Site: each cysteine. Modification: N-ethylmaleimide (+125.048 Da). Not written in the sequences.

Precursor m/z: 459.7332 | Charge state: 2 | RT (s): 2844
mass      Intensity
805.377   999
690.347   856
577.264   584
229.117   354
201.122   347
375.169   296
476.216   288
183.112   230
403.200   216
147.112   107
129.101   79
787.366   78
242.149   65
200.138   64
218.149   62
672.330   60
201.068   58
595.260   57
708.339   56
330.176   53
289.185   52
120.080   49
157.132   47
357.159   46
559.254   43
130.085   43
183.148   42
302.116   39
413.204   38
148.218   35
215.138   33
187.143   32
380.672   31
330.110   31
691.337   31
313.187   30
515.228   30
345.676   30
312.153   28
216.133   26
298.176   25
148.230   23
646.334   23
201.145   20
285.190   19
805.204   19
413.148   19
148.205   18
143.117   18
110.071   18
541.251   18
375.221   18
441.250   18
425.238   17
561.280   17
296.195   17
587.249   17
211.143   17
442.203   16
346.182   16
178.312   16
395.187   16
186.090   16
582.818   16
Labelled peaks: y6 at 805.38, y5 at 690.35, y4 at 577.26, b2 at 229.12, a2 at 201.12, y2 at 375.17, y3 at 476.22, y1 at 147.11, y1-H2O at 129.10, y6-H2O at 787.37, y5-H2O at 672.33, y2-H2O at 357.16, y4-H2O at 559.25, y1-NH3 at 130.09, int. TC-CO at 302.12, int. IT at 215.14, int. IT-CO at 187.14, int. TC at 330.11, y5²⁺ at 345.68, b4-H2O at 425.24
Match: LDITTCK
How sure: 99%
Also possible: none
Modifications: only the fixed ones | Calculated mass: 917.4528 Da | Mass error: -1.1 ppm | Precursor neutral mass: 917.452 Da

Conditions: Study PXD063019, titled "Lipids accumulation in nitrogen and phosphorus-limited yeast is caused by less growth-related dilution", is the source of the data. Species listed for the study: Yarrowia lipolytica and Rhodotorula toruloides. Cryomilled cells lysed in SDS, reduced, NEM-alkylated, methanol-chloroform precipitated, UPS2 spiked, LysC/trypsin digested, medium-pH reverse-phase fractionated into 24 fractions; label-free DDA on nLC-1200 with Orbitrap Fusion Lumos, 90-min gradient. Experimental condition: strain: IFO0880; material: cells; method: label-free data-dependent acquisition, Orbitrap Fusion Lumos. Peptides were generated by digestion with trypsin. Fragment ions were generated by HCD.